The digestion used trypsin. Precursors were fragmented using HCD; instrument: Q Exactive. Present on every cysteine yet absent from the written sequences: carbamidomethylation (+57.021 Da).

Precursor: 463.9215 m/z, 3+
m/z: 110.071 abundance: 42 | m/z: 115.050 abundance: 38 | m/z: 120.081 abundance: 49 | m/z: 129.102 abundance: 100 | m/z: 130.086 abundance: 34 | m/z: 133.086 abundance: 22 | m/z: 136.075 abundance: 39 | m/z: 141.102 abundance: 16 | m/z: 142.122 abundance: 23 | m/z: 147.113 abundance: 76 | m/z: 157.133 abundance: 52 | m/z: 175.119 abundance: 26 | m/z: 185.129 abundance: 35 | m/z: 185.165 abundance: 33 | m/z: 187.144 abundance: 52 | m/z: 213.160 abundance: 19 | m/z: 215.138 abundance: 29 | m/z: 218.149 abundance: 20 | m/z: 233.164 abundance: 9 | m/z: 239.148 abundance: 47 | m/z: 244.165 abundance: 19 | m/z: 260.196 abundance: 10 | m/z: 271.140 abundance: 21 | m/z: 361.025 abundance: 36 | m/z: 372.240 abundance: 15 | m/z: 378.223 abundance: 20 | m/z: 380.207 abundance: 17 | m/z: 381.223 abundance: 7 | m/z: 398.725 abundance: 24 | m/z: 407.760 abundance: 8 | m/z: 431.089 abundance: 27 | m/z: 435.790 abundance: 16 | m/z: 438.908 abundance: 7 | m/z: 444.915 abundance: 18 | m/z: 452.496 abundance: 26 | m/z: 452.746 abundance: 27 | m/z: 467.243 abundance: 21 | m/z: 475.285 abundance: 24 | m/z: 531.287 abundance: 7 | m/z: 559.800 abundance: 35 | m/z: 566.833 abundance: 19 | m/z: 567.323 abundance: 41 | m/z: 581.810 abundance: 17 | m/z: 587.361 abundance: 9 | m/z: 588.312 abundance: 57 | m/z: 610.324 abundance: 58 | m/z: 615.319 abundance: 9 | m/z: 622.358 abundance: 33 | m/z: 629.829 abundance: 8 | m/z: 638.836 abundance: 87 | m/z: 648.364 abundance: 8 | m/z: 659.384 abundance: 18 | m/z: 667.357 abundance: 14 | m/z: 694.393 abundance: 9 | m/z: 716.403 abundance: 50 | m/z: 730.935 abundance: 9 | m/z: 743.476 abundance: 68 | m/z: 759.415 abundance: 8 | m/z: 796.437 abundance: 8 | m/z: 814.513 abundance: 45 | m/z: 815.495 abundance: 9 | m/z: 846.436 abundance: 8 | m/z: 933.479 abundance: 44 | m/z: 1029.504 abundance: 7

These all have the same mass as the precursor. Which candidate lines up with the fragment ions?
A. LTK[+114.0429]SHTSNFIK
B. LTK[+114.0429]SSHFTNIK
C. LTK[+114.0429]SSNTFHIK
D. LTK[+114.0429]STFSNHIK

Option B. Match counts for b and y ions: 8 for A, 12 for B, 10 for C and 8 for D.

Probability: 99%
Identified fragments:
  110.071 H immonium
  120.081 F immonium
  129.102 y1-H2O
  130.086 y1-NH3
  147.113 y1
  187.144 a2
  215.138 b2
  260.196 y2
  380.207 y6++
  467.243 y8++
  475.285 y4
  588.312 y9++
  622.358 y5
  629.829 y10-H2O++
  638.836 y10++
  759.415 y6
  846.436 y7
  933.479 y8